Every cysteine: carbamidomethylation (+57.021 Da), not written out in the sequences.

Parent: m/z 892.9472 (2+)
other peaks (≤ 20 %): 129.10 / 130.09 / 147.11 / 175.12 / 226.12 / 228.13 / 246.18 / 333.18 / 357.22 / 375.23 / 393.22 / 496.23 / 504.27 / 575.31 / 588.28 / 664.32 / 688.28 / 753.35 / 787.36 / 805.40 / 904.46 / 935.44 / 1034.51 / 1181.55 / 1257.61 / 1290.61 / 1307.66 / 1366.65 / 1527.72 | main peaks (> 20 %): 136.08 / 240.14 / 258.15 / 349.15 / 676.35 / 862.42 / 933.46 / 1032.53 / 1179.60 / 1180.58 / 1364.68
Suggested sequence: ASVYGQFVAGETAEEVK, 0.99
PTMs: none | Elemental formula: C79H121N19O28 | Precursor mass error: +9.5 ppm | Share of listed intensity explained: 78% | Cleavages seen: 14 of 16 | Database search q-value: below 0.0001 | Measured neutral mass: 1783.880 Da
Annotated peaks:
933.46 y9
862.42 y8
240.14 b3-H2O
1032.53 y10
1179.60 y11
1364.68 y13
136.08 Y immonium
349.15 internal-YGQ
258.15 b3
676.35 y6
147.11 y1
228.13 internal-VAG
504.27 y4
1527.72 y14
575.31 y5
246.18 y2
129.10 y1-H2O
1307.66 y12
805.40 y7
375.23 y3
130.09 y1-NH3
588.28 b6-H2O
753.35 b7
1290.61 y12-NH3
357.22 y3-H2O

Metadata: The specimen is from Homo sapiens. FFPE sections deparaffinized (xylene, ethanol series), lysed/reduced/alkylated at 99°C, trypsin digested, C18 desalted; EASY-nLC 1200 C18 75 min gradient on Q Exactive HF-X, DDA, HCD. Sample details: material: kidney biopsy, formalin-fixed paraffin-embedded; clinical group: focal segmental glomerulosclerosis (children). The protein sample was treated with trypsin for digestion. Precursors were fragmented using HCD.